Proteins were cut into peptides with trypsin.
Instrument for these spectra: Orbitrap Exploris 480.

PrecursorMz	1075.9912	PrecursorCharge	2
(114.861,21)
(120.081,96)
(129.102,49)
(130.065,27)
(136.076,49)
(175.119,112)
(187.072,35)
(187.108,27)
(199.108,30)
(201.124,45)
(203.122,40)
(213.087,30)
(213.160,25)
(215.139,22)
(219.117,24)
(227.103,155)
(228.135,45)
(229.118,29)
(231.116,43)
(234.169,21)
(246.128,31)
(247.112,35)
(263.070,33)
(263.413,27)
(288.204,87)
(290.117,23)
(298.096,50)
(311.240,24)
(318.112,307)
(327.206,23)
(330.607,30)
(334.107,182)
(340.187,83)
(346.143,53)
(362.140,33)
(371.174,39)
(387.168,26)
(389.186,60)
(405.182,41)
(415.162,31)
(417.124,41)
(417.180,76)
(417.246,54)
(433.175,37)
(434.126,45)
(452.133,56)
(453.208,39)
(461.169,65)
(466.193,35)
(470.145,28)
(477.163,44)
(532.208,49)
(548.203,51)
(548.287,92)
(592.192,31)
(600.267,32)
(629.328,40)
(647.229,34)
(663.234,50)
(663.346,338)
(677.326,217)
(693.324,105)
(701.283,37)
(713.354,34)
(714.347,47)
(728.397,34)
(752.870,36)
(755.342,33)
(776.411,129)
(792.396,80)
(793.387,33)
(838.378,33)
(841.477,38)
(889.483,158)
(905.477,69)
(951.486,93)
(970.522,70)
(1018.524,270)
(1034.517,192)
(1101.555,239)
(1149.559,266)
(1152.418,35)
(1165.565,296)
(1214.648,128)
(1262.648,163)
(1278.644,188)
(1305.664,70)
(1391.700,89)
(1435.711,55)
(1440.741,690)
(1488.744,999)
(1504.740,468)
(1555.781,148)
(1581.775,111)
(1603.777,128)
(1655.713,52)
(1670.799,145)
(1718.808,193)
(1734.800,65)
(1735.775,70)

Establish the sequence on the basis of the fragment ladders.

The precursor at m/z 1075.9912, charge 2+, has a neutral mass of 2149.968 Da.

Stepping through the y ions from the C-terminus, beginning from water plus a proton (19.018):
y1 175.119: +156.101 = R
y2 288.204: +113.085 = L/I
y3 417.246: +129.042 = E
y4 548.287: +131.041 = M
y5 677.326: +129.039 = E
y7 889.483: +212.157 = maybe L/I + V; order not shown
y8 1018.524: +129.041 = E
y9 1149.559: +131.035 = M
y10 1262.648: +113.089 = L/I
y11 1391.700: +129.052 = E
y12 1488.744: +97.044 = P
y13 1603.777: +115.033 = D
y14 1718.808: +115.031 = D
Final y -> MH+: 432.17 = an unresolved gap

In the b series, reading runs from the N-terminus and begins at a proton (1.007):
b(n) 187.072: +186.065 = maybe W, or A + D, or E + G; order not shown
b(n) 334.107: +147.035 = M(+15.99)
b(n) 433.175: +99.068 = V
b(n) 548.203: +115.028 = D
b(n) 663.234: +115.031 = D

That gives [186.065]M[Oxidation]VDDPELME[212.157]EMELR; these steps do not settle the rest. L stands for leucine or isoleucine, which have the same mass.

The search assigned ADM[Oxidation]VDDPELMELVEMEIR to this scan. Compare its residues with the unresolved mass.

Gap 186.065 -> AD (186.064)
Gap 212.157 -> LV (212.152)
Total: 2149.958 Da calculated, 2149.968 Da from the precursor.

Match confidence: near certain
Peak assignments: 175.119 is y1, 187.072 is b2, 288.204 is y2, 334.107 is b3, 340.187 is int(PEL), 362.140 is int(DM[Oxidation]V), 405.182 is a4, 415.162 is b4-H2O, 417.246 is y3, 433.175 is b4, 477.163 is int(DM[Oxidation]VD), 548.203 is b5, 548.287 is y4, 600.267 is int(PELME), 663.234 is b6, 677.326 is y5, 713.354 is int(PELMEL), 793.387 is y13-H2O(2+), 889.483 is y7, 1018.524 is y8, 1149.559 is y9, 1262.648 is y10, 1391.700 is y11, 1488.744 is y12, 1603.777 is y13, 1718.808 is y14